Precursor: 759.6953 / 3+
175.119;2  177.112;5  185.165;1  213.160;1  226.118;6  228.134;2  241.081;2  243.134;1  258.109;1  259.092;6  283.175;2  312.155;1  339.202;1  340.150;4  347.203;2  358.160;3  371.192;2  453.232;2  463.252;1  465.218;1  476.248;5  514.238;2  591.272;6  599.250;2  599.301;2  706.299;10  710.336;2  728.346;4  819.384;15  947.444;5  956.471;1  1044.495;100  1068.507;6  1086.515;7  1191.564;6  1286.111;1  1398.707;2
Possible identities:
1. EEVLQELNMFPQLDDEATR, probability 0.99
PTMs: none | Calculated monoisotopic mass: 2276.0631 Da | Explained intensity: 93% | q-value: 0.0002 | Protein match: Guanine nucleotide-binding protein-like 3-like protein (Gnl3l, Q6PGG6)
Assigned peaks:
m/z 1044.495: y9
m/z 819.384: y7
m/z 706.299: y6
m/z 1086.515: b9
m/z 1191.564: y10
m/z 1068.507: b9-H2O
m/z 259.092: b2
m/z 226.118: int(PQ)
m/z 591.272: y5
m/z 947.444: y8
m/z 476.248: y4
m/z 340.150: b3-H2O
m/z 728.346: b6
m/z 358.160: b3
m/z 371.192: int(LQE)
m/z 453.232: b4-H2O
m/z 514.238: y9-NH3²⁺
m/z 175.119: y1
m/z 241.081: b2-H2O
m/z 710.336: b6-H2O
m/z 599.301: b5
m/z 347.203: y3
m/z 228.134: int(LN)
m/z 258.109: int(QE)
m/z 243.134: int(EL)
m/z 213.160: int(VL)
m/z 185.165: int(VL-CO)
m/z 465.218: y8-H2O²⁺
m/z 339.202: int(PQL)

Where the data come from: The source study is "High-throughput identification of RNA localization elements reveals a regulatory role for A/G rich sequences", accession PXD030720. Sample organism: Mus musculus. Conditions of this sample: material: RNA pull-down eluate from differentiated neuronal cell lysate; extract: desthiobiotinylated RNA affinity purification. The peptides come from proteins digested with trypsin. Acquisition instrument: Q Exactive HF. Fragment peaks have been charge-reduced to 1+ wherever their charge could be determined.